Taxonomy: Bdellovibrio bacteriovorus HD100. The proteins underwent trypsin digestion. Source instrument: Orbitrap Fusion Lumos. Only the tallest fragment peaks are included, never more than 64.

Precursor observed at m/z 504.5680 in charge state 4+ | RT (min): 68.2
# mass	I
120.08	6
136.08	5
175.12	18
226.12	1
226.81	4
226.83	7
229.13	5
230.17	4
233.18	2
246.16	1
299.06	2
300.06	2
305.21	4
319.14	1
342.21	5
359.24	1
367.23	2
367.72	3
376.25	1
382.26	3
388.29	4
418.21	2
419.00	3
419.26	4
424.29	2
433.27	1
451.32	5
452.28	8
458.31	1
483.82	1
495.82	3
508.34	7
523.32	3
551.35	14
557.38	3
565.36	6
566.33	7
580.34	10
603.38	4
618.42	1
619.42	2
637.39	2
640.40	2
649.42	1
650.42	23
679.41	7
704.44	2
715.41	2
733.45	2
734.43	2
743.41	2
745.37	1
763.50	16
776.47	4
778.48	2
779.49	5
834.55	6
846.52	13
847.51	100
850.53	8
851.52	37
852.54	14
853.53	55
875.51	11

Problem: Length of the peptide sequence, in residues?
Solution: It contains 11 residues.

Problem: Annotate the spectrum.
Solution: whole tag at 305.21, b2+ at 433.27, y1+ at 451.32, y2+ at 508.34, b4+ at 603.38, y3+ at 637.39, b7++ at 640.40, b5+ at 734.43, b6+ at 847.51

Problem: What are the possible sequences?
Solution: [TMTpro]-GAIGMLK[TMTpro]VEGK[TMTpro] (confidence 99%)

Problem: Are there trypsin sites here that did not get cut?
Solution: 1, namely after K7.

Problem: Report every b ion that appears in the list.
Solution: b2, b4, b5, b6 and b7.